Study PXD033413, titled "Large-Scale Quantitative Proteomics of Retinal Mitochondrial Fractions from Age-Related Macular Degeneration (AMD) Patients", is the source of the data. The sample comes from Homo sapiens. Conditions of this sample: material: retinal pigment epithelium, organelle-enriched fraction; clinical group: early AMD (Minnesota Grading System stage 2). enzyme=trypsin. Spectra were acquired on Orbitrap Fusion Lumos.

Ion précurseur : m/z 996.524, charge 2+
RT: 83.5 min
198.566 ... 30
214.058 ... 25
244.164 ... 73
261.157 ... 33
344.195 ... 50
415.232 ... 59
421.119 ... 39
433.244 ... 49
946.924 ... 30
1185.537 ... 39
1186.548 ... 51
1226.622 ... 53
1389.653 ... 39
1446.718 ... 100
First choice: LFTAIGYSESTHNLTLPK 90%
Modifications: none; Share of listed intensity explained: 62%; Backbone bonds with an ion: 5 of 17; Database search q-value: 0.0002; Protein: Intermembrane lipid transfer protein VPS13C (VPS13C, Q709C8); Position in protein: 508-525; Species: Homo sapiens
Annotated peaks: 244.16 (y2); 261.16 (b2); 344.20 (b3-H2O); 415.23 (b4-H2O); 433.24 (b4); 1226.62 (y11); 1446.72 (y13)